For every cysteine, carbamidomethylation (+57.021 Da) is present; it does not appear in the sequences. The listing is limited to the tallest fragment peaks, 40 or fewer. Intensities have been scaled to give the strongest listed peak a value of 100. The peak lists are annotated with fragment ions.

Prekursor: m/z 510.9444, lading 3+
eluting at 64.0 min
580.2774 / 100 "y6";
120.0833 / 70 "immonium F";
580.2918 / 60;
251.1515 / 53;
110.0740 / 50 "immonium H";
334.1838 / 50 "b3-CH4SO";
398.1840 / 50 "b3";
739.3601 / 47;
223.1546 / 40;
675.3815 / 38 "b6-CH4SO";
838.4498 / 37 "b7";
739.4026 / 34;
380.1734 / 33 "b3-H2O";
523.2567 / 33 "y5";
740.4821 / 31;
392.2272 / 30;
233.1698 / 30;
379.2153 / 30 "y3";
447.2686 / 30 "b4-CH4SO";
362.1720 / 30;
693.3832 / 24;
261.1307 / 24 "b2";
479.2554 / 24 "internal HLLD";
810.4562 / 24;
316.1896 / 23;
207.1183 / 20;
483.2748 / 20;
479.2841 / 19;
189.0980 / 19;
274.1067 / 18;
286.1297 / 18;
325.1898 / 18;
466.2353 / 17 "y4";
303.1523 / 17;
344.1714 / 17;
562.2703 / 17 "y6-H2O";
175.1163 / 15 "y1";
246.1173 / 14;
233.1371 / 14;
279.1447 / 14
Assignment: M(+15.99)LHLLDVIGGSFGR, probability 0.99
Modifications: oxidation on M1 | Formula: C68H111N19O19S | Monoisotopic mass: 1529.8024 Da | Precursor mass error: +5.8 ppm | Matched intensity: 49% | Backbone bonds with an ion: 8 of 13 | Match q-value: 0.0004 | Organism: Mus musculus | Observed mass: 1529.811 Da

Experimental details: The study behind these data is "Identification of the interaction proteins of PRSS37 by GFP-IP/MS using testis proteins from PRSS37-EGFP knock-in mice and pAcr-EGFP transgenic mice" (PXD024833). Source species: Mus musculus. Sample details: material: testis; genotype: pAcr-EGFP transgenic; extract: anti-GFP immunoprecipitation. Cleaved with trypsin. The instrument in this experiment was TripleTOF 5600.